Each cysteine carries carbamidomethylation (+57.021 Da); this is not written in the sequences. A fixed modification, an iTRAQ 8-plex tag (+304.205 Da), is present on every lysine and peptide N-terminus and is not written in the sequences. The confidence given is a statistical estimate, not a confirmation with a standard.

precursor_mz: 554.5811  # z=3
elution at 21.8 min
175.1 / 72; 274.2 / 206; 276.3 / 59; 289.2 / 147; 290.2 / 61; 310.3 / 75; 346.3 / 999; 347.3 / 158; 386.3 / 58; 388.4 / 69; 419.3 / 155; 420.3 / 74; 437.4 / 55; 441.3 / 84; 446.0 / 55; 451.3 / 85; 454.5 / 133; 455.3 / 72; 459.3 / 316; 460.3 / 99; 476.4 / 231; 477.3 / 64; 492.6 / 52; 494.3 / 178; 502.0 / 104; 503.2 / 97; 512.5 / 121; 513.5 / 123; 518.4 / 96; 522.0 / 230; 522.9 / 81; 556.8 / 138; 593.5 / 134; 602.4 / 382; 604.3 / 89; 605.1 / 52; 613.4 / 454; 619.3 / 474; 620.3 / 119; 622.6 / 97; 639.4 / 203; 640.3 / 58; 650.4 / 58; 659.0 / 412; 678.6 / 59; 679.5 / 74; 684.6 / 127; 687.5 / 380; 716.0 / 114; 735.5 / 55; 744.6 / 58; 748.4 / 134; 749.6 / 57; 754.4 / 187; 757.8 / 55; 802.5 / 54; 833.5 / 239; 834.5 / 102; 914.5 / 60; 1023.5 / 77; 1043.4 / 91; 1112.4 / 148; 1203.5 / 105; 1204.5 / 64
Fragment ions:
m/z 346.3: y4
m/z 619.3: y6
m/z 613.4: y11-H2O++
m/z 659.0: b8++
m/z 602.4: b7++
m/z 687.5: b9++
m/z 459.3: y5
m/z 476.4: b2
m/z 639.4: b3
m/z 754.4: b4
m/z 419.3: b1
m/z 289.2: y3
m/z 748.4: y7
m/z 593.5: b7-H2O++ or y10++
m/z 513.5: b6-H2O++
m/z 512.5: y9++
m/z 620.3: y6 isotope
m/z 716.0: b10++
m/z 1203.5: b7
m/z 460.3: y5 isotope
m/z 622.6: y11++
m/z 1043.4: b6
m/z 441.3: y5-H2O
m/z 1023.5: y9
m/z 310.3: y6++
m/z 175.1: y1
m/z 477.3: b2 isotope
m/z 1204.5: b7 isotope
m/z 914.5: b5
m/z 678.6: b9-H2O++
m/z 640.3: b3 isotope
m/z 744.6: b11++
m/z 749.6: y7 isotope
m/z 735.5: b11-H2O++
Likeliest peptide: NGYDCECLGGGR [0.99]
Mods: only the fixed ones | Mass error: -1.5 ppm | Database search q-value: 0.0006 | Source protein: 14 kDa phosphohistidine phosphatase (Phpt1, A6JT83) | Position in protein: 66-77 | Order not fixed by the main ion series: none

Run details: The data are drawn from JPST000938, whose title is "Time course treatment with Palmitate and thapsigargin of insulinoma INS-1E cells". The sample was sourced from Rattus rattus. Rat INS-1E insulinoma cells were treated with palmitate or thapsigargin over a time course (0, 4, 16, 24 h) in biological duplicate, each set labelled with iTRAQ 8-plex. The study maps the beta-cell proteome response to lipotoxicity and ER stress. Experimental condition: material: INS-1E insulinoma cells; strain: INS-1E. The sample was digested using trypsin. Precursors were fragmented using CID; instrument: LTQ Orbitrap Velos. Low-resolution MS/MS; allow 0.5 m/z on fragment masses.